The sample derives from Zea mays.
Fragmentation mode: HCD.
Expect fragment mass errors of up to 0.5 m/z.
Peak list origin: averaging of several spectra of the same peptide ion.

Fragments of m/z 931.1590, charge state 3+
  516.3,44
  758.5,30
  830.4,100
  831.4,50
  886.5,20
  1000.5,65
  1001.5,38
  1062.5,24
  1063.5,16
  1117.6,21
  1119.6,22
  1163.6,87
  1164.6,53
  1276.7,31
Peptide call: AIVETVQTGYGPAEVIYAVLSNGVQGR (very likely, 90%)
Modified residues: none | Calculated mass: 2790.4552 Da | Backbone bonds with an ion: 7 of 26 | Order not fixed by the main ion series: A1-Y10, P12-V15, A18-V19, L20-N22, G23-R27
Marked peaks: y5 = 516.3, b15^2 = 758.5, y8 = 830.4, y8 M+1 = 831.4, y10 = 1000.5, y10 M+1 = 1001.5, b10 = 1062.5, b10 M+1 = 1063.5, b11 = 1119.6, y11 = 1163.6, y11 M+1 = 1164.6, y12 = 1276.7